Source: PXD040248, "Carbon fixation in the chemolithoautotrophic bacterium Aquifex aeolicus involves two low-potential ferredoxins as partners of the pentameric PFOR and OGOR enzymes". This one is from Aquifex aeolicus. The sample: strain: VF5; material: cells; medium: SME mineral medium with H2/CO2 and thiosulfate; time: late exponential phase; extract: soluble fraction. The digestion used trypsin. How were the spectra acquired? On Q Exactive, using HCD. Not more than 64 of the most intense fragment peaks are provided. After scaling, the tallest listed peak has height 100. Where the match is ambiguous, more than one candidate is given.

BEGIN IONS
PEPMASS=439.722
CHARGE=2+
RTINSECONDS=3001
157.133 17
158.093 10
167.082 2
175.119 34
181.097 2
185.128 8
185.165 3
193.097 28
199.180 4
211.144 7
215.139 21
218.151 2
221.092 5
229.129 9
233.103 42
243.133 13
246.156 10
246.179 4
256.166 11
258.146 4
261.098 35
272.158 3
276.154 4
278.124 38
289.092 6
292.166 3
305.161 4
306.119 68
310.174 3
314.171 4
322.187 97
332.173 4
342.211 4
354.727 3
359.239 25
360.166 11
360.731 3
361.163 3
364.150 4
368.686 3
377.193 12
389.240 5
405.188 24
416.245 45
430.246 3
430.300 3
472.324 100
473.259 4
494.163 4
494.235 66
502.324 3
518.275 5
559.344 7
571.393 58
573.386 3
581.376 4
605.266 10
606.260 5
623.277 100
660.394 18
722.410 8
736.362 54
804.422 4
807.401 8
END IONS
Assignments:
158.093 → y1-17
175.119 → y1
256.166 → b3
305.161 → y2-17
314.171 → int ALE
322.187 → y2
368.686 → y6^2
494.235 → y4
605.266 → y5-18
623.277 → y5
736.362 → y6
807.401 → y7
Match: AALEGDFR (prob. 99%)
Chemical formula: C38H59N11O13
Calculated monoisotopic mass: 877.4294 Da
Backbone bonds with an ion: 6 of 7
From protein: 4-hydroxy-tetrahydrodipicolinate synthase (dapA, O67216)
Location: 220-227
Protein's organism: Aquifex aeolicus